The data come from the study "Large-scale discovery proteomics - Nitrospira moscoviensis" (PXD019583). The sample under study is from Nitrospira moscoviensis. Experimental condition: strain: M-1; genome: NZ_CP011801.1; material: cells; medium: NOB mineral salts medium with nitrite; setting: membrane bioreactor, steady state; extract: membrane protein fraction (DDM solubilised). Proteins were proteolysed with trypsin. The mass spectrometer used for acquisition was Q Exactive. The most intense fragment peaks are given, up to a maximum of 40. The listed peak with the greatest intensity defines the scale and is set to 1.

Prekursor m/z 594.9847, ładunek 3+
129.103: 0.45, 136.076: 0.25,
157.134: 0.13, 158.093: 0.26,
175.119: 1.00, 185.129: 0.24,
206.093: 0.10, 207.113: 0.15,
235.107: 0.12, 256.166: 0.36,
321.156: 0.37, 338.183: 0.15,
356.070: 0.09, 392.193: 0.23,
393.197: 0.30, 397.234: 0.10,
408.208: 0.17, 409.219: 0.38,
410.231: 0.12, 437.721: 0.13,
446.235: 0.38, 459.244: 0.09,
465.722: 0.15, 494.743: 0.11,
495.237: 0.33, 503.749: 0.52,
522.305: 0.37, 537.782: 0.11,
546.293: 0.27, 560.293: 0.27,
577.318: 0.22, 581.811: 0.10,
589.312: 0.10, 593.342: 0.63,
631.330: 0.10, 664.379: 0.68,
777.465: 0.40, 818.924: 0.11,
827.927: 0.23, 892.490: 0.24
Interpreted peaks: 175.12 = y(1) +R; 338.18 = y(2) +Y; 409.22 = y(3) +A; 522.31 = y(4) +L; 593.34 = y(5) +A; 664.38 = y(6) +A; 777.47 = y(7) +L; 892.49 = y(8) +D; 827.93 = y(15)++; 446.24 = b(8)++; 503.75 = b(9)++ +D; 560.29 = b(10)++ +L; 631.33 = b(12)++ +AA; 158.09 = y(1)-NH3; 321.16 = y(2)-NH3; 392.19 = y(3)-NH3; 818.92 = y(15)-H2O++; 437.72 = b(8)-NH3++; 494.74 = b(9)-H2O++; 495.24 = b(9)-NH3++; 589.31 = p-NH3+++; 157.13 = internal LA-CO; 185.13 = internal LA; 207.11 = internal AY-CO; 235.11 = internal AY; 256.17 = internal GVV; 136.08 = Y immonium
Possible identities:
* KGVVQILDDLAALAYR plus a calcium ion in place of two protons (+37.947 Da), site not determined (prob. 90%)